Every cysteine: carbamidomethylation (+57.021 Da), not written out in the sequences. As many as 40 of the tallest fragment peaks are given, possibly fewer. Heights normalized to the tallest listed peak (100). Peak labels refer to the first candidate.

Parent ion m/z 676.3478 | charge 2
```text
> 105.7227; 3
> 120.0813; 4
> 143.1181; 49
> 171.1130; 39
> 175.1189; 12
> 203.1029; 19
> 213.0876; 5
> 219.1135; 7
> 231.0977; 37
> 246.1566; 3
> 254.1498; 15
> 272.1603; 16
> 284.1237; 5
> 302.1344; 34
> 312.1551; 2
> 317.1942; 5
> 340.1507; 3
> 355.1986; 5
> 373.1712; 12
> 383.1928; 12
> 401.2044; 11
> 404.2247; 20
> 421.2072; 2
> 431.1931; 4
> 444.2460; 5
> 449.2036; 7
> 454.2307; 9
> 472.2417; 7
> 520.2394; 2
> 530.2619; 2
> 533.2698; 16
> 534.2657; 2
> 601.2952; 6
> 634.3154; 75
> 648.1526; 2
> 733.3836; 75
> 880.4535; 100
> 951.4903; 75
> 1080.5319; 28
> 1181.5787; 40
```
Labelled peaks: 175.1189: y1 +R | 246.1566: y2 +A | 317.1942: y3 +A | 404.2247: y4 +S | 533.2698: y5 +E | 634.3154: y6 +T | 733.3836: y7 +V | 880.4535: y8 +F | 951.4903: y9 +A | 1080.5319: y10 +E | 1181.5787: y11 +T | 171.1130: b2 +AV | 272.1603: b3 +T | 401.2044: b4 +E | 472.2417: b5 +A | 254.1498: b3-H2O | 383.1928: b4-H2O | 454.2307: b5-H2O | 601.2952: b6-H2O | 143.1181: a2 | 444.2460: a5 | 203.1029: int TE-CO | 213.0876: int TE-H2O | 219.1135: int AF | 231.0977: int TE | 284.1237: int TEA-H2O | 302.1344: int TEA | 449.2036: int TEAF | 120.0813: imm F
Rank 1: AVTEAFVTESAAR (very high)
Modified residues: none
Calculated monoisotopic mass: 1350.6779 Da
Precursor mass error: +2.3 ppm
Intensity explained: 95%
Cleavages seen: 11 of 12
From protein: Putative nepenthesin (RchiOBHm_Chr6g0291301, A0A2P6PW24)
Residues: 310-322
Neutral mass: 1350.681 Da

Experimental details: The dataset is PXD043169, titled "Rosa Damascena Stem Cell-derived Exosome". The sample was taken from Rosa x damascena. Proteomic profiling of exosomes derived from Rosa damascena stem cells. Exosome proteins were separated by SDS-PAGE and the gel was cut into molecular-weight fractions that were digested and analysed by LC-MS/MS. Digestion was done with trypsin. Source instrument: Q Exactive.